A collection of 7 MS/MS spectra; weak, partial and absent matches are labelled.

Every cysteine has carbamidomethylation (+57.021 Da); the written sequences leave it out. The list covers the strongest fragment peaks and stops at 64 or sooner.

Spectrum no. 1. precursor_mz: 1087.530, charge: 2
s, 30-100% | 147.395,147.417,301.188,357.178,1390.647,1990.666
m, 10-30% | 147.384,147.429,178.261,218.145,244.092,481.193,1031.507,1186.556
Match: LQDISNLGFSDWGNGPTAPGK
How sure: 60%
Precursor neutral mass: 2173.045 Da
Ion assignments:
244.092 internal QD
301.188 y3
357.178 b3
1186.556 y12
1390.647 y14

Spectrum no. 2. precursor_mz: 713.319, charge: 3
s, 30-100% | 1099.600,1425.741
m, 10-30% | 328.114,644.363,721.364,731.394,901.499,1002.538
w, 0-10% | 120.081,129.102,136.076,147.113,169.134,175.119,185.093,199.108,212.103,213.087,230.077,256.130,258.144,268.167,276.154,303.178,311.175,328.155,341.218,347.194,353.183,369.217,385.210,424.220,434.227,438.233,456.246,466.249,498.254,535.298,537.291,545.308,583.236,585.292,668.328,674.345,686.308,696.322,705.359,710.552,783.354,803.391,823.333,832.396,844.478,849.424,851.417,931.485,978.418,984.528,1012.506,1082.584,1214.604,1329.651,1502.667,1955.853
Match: DNPNPVASESDYQGENFVR
How sure: 90%
Modifications: none | Monoisotopic mass: 2136.9348 Da | Bond coverage: 5 of 18 | Protein's organism: Trichoplusia ni | Precursor neutral mass: 2136.935 Da
Ion assignments:
120.081 imm(F)
136.076 imm(Y)
175.119 y1
230.077 b2
535.298 y4
721.364 y6
832.396 y7-NH3
849.424 y7

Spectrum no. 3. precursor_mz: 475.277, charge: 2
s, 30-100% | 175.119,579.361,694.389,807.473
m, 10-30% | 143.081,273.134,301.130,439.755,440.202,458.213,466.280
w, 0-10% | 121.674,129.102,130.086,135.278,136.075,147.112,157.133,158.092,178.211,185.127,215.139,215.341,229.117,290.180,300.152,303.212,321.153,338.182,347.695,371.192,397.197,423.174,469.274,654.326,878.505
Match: AALDLYKR
How sure: 99%
Modifications: none | Monoisotopic mass: 948.5393 Da | Bond coverage: 7 of 7 | Protein's organism: Trichoplusia ni | Precursor neutral mass: 948.539 Da
Ion assignments:
136.075 imm(Y)
143.081 b2
157.133 internal AL-CO
158.092 y1-NH3
175.119 y1
185.127 internal AL
229.117 internal LD
290.180 y4++
303.212 y2
347.695 y5++
371.192 b4
439.755 y7++
466.280 y3
579.361 y4
694.389 y5
807.473 y6
878.505 y7

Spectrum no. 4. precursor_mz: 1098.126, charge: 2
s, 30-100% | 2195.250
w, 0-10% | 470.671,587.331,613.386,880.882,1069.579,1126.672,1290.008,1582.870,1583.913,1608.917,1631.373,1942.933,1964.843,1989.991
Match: VLMLRPPFDLILAEPAFPR
How sure: 60%
Precursor neutral mass: 2194.237 Da
Ion assignments:
587.331 y5
613.386 b5
1069.579 b9
1126.672 y10
1582.870 y14
1608.917 b14
2195.250 prec

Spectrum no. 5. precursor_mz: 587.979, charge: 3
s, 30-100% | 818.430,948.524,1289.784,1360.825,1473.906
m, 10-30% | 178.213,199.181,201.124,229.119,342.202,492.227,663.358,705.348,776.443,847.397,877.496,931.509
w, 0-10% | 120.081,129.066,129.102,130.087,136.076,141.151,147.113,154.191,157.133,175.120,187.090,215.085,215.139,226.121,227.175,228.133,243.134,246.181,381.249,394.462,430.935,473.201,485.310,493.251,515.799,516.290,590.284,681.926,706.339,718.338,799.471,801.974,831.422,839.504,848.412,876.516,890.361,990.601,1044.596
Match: QSSSTVQLLINVSEEK
How sure: 90%
Modifications: none | Monoisotopic mass: 1760.9156 Da | Bond coverage: 7 of 15 | Precursor neutral mass: 1760.915 Da
Ion assignments:
129.102 y1-H2O
130.087 y1-NH3
147.113 y1
473.201 b5-H2O
492.227 y4
590.284 b6
705.348 y6
718.338 b7
818.430 y7
831.422 b8
931.509 y8
1044.596 y9

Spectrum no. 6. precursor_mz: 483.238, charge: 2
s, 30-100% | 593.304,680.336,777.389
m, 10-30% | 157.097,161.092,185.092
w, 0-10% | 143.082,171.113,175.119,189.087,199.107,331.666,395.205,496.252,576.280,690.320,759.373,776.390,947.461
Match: STPSPTGYR
How sure: 99%
Modifications: none | Monoisotopic mass: 964.4614 Da | Bond coverage: 6 of 8 | Precursor neutral mass: 964.461 Da
Ion assignments:
157.097 internal PS-CO
161.092 a2
171.113 internal TP-CO
175.119 y1
185.092 internal PS
189.087 b2
199.107 internal TP
331.666 y6-H2O++
395.205 y3
496.252 y4
576.280 y5-NH3
593.304 y5
680.336 y6
759.373 y7-H2O
777.389 y7

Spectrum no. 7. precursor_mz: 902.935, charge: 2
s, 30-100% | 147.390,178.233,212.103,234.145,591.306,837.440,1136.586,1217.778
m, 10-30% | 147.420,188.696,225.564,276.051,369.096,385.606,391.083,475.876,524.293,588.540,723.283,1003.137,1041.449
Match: NPNDDLADIFVDEISK
How sure: 90%
Modifications: none | Monoisotopic mass: 1803.8527 Da | Bond coverage: 5 of 15 | Protein's organism: Trichoplusia ni | Precursor neutral mass: 1803.855 Da
Ion assignments:
212.103 b2
234.145 y2
591.306 y5
837.440 y7
1136.586 y10

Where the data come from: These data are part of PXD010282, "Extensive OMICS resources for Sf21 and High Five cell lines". Organisms in this study: Spodoptera frugiperda and Trichoplusia ni. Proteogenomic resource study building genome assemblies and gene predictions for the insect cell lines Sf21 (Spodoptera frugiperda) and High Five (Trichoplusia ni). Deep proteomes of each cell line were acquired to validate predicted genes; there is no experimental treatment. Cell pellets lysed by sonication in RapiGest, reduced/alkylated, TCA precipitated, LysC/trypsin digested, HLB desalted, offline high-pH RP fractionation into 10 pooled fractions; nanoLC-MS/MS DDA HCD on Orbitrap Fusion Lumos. Digestion was done with trypsin. Fragment peaks have been charge-reduced to 1+ wherever their charge could be determined.